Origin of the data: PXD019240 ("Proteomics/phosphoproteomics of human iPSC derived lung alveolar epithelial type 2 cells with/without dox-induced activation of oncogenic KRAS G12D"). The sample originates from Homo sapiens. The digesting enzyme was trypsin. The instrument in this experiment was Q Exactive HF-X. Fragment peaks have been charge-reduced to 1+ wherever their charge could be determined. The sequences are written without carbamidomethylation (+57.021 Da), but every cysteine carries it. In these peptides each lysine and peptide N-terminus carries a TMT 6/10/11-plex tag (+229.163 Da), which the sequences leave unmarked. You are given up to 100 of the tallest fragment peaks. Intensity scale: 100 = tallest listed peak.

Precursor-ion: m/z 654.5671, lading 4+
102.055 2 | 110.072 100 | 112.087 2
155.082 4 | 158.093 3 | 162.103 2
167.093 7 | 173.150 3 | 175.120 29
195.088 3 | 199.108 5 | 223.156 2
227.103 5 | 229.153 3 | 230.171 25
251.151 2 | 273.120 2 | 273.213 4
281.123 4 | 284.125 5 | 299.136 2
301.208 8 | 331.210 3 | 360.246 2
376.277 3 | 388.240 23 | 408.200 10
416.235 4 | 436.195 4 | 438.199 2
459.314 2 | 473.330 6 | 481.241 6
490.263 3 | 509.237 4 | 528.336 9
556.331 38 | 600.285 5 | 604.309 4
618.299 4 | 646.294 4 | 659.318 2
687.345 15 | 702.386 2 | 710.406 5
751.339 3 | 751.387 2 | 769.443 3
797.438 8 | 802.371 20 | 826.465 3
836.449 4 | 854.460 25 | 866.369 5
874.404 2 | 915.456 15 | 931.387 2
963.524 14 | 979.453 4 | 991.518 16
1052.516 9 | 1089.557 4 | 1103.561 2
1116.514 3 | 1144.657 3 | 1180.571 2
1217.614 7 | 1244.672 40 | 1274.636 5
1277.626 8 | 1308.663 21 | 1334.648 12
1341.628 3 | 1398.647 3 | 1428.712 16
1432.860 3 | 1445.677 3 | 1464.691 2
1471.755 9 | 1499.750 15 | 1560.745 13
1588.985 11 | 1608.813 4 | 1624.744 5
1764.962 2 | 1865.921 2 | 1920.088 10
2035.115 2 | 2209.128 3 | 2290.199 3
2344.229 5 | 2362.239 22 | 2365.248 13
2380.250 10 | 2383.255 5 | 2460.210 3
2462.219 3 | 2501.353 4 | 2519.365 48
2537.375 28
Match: ASPAPGSGHPEGPGAHLDM[Oxidation]NSLDR 99%
Mods: oxidation on M19
Theoretical neutral mass: 2614.2397 Da
Explained intensity: 60%
Backbone bonds with an ion: 17 of 23
Protein: Mitochondrial import receptor subunit TOM70 (TOMM70, O94826)
Observed mass: 2614.239 Da
Matched peaks: 102.055 -> imm(E), 110.072 -> imm(H), 112.087 -> imm(R-NH3), 158.093 -> y1-NH3, 175.120 -> y1, 230.171 -> intact tag, 273.120 -> y2-NH3, 273.213 -> a1, 284.125 -> int. PEG, 299.136 -> int. PGSG, 301.208 -> b1, 360.246 -> a2, 388.240 -> b2, 436.195 -> int. PGSGH, 438.199 -> int. PEGPG, 490.263 -> y4, 509.237 -> int. PEGPGA, 528.336 -> a4, 556.331 -> b4, 604.309 -> y5, 687.345 -> y6-CH4SO, 710.406 -> b6, 751.339 -> y6, 769.443 -> a7, 797.438 -> b7, 802.371 -> y7-CH4SO, 826.465 -> a8, 836.449 -> b8-H2O, 854.460 -> b8, 866.369 -> y7, 915.456 -> y8-CH4SO, 963.524 -> a9, 979.453 -> y8, 991.518 -> b9, 1052.516 -> y9-CH4SO, 1116.514 -> y9, 1180.571 -> y11-CH4SO, 1217.614 -> b11, 1274.636 -> b12, 1277.626 -> y12-CH4SO, 1334.648 -> y13-CH4SO, 1341.628 -> y12, 1398.647 -> y13, 1428.712 -> b14, 1471.755 -> a15, 1499.750 -> b15, 1560.745 -> y15-CH4SO, 1624.744 -> y15